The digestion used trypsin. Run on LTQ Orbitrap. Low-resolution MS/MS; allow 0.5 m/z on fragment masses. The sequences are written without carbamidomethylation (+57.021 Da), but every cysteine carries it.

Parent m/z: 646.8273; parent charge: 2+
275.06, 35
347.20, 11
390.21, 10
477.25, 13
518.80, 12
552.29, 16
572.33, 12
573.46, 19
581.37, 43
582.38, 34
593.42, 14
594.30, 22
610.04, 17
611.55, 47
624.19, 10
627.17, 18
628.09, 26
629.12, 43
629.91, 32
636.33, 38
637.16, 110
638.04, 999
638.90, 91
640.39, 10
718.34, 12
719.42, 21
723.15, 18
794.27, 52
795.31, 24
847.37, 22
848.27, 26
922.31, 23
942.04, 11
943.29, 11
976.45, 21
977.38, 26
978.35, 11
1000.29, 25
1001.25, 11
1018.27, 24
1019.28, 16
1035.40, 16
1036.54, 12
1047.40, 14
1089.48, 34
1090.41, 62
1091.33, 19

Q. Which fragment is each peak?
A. {"y3": 275.06, "y6": 594.30, "precursor-H2O++": 638.04, "y8": 794.27, "y8 iso1": 795.31, "y9": 922.31, "b9-H2O": 1000.29, "b9-H2O iso1": 1001.25, "b9": 1018.27, "b9 iso1": 1019.28, "b10": 1089.48}

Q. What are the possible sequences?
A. EQLKAEGFDAGK - very high, 99%

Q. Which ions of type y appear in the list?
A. y3, y6, y8 and y9.